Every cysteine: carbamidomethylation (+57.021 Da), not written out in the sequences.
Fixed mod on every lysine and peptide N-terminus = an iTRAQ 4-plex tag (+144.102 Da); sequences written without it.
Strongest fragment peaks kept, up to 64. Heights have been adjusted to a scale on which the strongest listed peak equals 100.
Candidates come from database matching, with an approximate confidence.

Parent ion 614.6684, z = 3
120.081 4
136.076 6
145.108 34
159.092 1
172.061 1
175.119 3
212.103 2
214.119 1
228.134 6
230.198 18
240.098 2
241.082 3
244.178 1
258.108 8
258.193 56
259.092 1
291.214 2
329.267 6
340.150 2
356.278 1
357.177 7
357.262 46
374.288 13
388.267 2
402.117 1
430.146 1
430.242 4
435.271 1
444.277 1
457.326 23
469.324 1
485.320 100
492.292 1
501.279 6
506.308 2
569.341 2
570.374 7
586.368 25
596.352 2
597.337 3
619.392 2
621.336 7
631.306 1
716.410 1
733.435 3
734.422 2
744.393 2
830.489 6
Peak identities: 175.119 is y_1, 435.271 is y_3, 506.308 is y_4, 619.392 is y_5, 733.435 is y_6, 830.489 is y_7, 244.178 is b_1, 492.292 is b_3, 621.336 is b_4, 734.422 is b_5, 716.410 is b_5-H2O, 120.081 is immonium F, 136.076 is immonium Y, 145.108 is whole tag
Putative IDs:
1. VTFEIYDPNLAFLR (90%)
Chemical formula: C85[13C]3H132N19[15N]O23 | Monoisotopic mass: 1840.9845 Da | Error: -0.6 ppm | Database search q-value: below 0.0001 | From protein: 1-phosphatidylinositol 4,5-bisphosphate phosphodiesterase gamma-2 (Plcg2, Q8CIH5) | Neutral mass: 1840.983 Da

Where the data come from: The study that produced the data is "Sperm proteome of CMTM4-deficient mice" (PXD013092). Sample species: Mus musculus. Sample details: material: sperm; itraq mix: Cmtm4 knockout and wild type. enzyme=trypsin. The mass spectrometer used for acquisition was Q Exactive.